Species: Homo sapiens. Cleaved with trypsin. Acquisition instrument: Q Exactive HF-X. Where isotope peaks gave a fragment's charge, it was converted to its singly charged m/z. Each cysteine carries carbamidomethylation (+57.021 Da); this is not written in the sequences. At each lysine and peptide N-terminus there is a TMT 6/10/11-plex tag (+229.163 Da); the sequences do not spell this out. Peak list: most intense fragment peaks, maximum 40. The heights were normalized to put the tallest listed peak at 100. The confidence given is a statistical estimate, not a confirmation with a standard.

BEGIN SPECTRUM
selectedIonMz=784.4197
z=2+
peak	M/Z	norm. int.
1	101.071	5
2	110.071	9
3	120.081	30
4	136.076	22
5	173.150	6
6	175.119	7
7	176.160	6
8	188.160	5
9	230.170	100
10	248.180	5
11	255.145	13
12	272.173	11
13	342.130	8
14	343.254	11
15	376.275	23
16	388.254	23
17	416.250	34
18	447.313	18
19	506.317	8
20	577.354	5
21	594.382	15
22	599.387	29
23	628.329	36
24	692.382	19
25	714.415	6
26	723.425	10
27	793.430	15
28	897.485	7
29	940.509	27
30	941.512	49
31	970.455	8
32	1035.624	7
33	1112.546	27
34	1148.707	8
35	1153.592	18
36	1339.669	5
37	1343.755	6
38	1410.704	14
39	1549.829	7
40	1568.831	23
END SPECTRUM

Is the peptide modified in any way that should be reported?
Modifications to report: none.

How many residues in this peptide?
Length: 11 residues.

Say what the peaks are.
175.119  y1+
272.173  y2+
599.387  y5+
714.415  y6+
940.509  y8+
416.250  b1+
628.329  b3+
255.145  y2-NH3+
388.254  a1+
342.130  internal-DPE
230.170  intact tag

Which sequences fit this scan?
{"WPDPEDLLTPR": "high, 99%"}

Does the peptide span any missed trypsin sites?
The peptide contains none.

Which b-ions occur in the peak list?
b1 and b3.